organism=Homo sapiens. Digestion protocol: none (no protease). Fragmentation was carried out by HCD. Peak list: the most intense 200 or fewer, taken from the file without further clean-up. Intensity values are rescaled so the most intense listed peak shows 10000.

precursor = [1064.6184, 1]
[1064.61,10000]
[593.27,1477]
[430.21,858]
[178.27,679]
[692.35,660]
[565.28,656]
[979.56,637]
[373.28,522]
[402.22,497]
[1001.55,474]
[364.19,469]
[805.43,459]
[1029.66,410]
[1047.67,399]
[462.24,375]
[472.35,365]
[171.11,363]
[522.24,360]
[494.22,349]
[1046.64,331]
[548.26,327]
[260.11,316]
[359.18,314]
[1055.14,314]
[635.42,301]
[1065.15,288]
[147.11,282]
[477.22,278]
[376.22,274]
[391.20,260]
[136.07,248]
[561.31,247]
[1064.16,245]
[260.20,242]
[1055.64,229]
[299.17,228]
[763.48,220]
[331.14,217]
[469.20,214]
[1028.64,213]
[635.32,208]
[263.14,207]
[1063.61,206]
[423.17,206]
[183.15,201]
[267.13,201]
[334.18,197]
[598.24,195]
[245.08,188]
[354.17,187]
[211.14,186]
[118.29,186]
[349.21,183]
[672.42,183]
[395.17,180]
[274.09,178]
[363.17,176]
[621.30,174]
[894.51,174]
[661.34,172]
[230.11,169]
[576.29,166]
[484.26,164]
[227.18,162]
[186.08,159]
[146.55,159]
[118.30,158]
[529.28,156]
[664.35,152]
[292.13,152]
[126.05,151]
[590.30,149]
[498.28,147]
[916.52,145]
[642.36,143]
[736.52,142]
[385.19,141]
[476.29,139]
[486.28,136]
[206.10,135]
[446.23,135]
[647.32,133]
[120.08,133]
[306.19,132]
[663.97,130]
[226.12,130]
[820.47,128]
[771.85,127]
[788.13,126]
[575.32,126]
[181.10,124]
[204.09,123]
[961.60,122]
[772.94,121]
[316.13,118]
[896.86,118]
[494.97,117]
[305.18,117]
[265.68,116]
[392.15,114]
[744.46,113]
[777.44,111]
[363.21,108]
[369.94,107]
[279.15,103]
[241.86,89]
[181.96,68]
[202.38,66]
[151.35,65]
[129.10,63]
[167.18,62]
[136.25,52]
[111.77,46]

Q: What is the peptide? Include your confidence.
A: AVMGAYVLLK - very high, 99%

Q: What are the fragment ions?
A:
129.10 → y1-H2O
136.07 → imm. Y
147.11 → y1
171.11 → b2
260.11 → int MGA
260.20 → y2
292.13 → int GAY
334.18 → int AYV
359.18 → b4
373.28 → y3
376.22 → int YVL
391.20 → int GAYV
402.22 → a5
423.17 → int MGAY
430.21 → b5
472.35 → y4
565.28 → a6
593.27 → b6
635.42 → y5
664.35 → a7
692.35 → b7
763.48 → y7
805.43 → b8
894.51 → y8
1064.61 → prec

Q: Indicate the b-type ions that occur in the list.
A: b2, b4, b5, b6, b7 and b8.